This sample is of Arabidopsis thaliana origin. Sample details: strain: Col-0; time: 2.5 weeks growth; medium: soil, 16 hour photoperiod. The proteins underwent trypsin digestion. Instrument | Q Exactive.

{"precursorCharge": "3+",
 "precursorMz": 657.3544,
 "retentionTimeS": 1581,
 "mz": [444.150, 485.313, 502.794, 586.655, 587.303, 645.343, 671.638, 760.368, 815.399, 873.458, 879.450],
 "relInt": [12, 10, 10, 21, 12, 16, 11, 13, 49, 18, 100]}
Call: VIKDENGNVKLDC(cam)PAIGK
Probability correct: 0.90
Elemental formula: C84H144N24O28S | Monoisotopic mass: 1969.0303 Da | Explained intensity: 76% | Cleavages seen: 6 of 17 | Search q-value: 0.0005 | Observed mass: 1969.041 Da
Annotation:
* 485.313 = y5
* 645.343 = y6
* 760.368 = y7
* 815.399 = y15 2+
* 873.458 = y8
* 879.450 = y16 2+